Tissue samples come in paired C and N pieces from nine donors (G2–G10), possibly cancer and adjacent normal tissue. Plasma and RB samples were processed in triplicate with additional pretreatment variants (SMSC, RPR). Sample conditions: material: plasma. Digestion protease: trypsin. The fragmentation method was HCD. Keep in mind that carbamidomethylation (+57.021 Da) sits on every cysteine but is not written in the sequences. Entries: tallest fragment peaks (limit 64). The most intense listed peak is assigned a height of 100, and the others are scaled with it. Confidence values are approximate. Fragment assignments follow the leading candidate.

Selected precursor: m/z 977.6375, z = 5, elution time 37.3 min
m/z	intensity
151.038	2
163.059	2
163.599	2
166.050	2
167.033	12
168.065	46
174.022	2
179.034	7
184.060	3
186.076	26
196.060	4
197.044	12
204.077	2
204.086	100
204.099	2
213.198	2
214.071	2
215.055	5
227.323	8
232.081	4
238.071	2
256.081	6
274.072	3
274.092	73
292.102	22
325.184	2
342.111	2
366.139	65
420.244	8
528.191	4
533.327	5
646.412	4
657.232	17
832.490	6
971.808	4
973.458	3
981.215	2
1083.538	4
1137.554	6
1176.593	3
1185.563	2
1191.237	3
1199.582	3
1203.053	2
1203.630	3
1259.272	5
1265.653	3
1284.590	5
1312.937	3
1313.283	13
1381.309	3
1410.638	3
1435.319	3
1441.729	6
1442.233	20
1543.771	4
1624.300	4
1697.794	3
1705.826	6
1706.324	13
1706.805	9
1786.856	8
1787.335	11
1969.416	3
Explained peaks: y4 420.244; y5 533.327; y6 646.412; y7 832.490; y10 1203.630; HexNAc-2H2O 168.065; HexNAc-H2O 186.076; HexNAc 204.086; NeuAc-H2O 274.092; NeuAc 292.102; HexHexNAc 366.139; Hex2HexNAc 528.191; HexHexNAcNeuAc 657.232; Y5³⁺ 1191.237; Y1²⁺ 1441.729; Y3²⁺ 1624.300; Y1²⁺ iso1 1442.233
Best hit: MVSHHN[Glycan:HexNAc4Hex5NeuAc2]LTTGATLINEQWLLTTAK (very likely)
Formula: C202H327N39O97S
Calculated mass: 4883.1575 Da
Precursor error: -1.3 ppm
Bond coverage: 5 of 23
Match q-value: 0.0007
Precursor neutral mass: 4883.151 Da
Residues the ladder does not order: M1-I14, N15-Q17, T21-K24